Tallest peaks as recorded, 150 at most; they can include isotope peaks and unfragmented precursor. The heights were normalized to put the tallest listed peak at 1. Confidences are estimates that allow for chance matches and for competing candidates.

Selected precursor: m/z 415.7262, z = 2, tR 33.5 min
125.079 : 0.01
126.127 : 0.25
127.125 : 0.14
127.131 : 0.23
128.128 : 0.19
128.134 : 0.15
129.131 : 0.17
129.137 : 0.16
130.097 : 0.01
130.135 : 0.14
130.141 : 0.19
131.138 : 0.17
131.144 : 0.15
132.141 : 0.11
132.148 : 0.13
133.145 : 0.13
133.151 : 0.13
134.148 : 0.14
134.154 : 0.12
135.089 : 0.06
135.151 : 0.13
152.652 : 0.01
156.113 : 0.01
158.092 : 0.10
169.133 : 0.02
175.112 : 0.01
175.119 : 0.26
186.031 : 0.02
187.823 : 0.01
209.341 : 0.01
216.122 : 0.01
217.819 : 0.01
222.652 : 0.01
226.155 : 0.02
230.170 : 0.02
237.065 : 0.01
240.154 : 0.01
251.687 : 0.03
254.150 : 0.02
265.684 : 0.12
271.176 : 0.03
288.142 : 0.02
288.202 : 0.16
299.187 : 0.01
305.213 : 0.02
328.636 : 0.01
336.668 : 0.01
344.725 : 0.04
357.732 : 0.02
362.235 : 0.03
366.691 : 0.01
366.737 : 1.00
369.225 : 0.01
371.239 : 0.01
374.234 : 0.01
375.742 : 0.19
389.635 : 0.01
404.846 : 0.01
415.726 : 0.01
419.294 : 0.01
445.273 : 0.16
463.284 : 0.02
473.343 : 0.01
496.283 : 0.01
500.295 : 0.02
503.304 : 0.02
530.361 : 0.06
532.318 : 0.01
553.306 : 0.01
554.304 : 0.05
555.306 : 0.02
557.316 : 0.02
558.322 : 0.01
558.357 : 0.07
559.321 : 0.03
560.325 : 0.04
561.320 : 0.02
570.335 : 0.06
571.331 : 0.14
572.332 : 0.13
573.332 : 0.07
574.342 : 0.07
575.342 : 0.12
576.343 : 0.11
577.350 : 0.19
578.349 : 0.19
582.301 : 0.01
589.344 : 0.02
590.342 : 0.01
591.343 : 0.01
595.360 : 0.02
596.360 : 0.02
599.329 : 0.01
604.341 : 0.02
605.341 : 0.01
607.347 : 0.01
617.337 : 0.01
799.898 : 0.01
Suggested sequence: none found
Neutral mass: 829.438 Da

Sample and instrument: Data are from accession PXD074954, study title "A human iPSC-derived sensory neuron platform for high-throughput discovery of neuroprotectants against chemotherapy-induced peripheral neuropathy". Source organism: Homo sapiens. Recorded for this sample: run type: fraction series; extract: Fe-NTA phosphopeptide enrichment; fraction: 8. Digested with trypsin. Instrument: Orbitrap Ascend, HCD.